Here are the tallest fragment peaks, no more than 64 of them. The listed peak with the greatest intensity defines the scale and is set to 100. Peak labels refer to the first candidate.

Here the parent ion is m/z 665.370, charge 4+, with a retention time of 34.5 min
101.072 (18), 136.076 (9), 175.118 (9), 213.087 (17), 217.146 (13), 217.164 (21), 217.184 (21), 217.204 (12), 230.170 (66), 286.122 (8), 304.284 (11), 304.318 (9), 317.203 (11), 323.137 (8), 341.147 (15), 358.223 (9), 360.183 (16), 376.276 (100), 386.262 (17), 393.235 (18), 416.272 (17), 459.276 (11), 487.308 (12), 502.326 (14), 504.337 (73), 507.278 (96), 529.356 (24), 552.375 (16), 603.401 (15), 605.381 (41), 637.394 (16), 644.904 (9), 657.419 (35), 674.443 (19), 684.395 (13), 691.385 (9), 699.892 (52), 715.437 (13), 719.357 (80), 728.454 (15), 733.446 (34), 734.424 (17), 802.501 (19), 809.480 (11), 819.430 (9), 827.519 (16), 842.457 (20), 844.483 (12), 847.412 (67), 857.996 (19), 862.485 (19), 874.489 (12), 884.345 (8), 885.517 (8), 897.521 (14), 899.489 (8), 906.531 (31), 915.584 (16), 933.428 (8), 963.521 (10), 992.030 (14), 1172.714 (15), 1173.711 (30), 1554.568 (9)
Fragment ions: y1 at 376.276, y2 at 504.337, y3 at 605.381, y5 at 733.446, y6 at 862.485, y11 2+ at 809.480, y12 2+ at 857.996, y13 2+ at 906.531, b1 at 393.235, b2 at 507.278, b4 at 719.357, b5 at 847.412, b8 2+ at 699.892, b11 2+ at 842.457, b13 2+ at 963.521, b14 2+ at 992.030, y2-NH3 at 487.308, y5-H2O at 715.437, y5-H2O 2+ at 358.223, y6-H2O at 844.483, y13-H2O 2+ at 897.521, b8-NH3 2+ at 691.385, PD internal at 213.087, PGM internal at 286.122, PDQ internal at 341.147, PPK(+229.16) internal at 552.375, imm. Q at 101.072, imm. Y at 136.076, cleaved tag at 230.170
Best candidate: (+229.16)-YNPDQPPK(+229.16)PGMIEGATQK(+229.16)
Estimated confidence: 0.99
Modified residues: a TMT 6/10/11-plex tag on the N-terminus, a TMT 6/10/11-plex tag on K8 and a TMT 6/10/11-plex tag on K18; Explained intensity: 64%; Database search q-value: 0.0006; From protein: Fibrinogen gamma chain (Fgg, P02680); Position in protein: 94-111; Organism: Rattus norvegicus; Observed mass: 2657.451 Da; Stretches of unproven order: P3-D4, P9-M11

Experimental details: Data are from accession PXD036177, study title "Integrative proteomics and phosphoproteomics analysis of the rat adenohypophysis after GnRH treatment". The sample under study is from Rattus norvegicus. The sample: material: adenohypophysis; multiplexed conditions: negative control and GnRH (gonadorelin) treated. Digested with trypsin. Instrument = Q Exactive HF; fragmentation = HCD.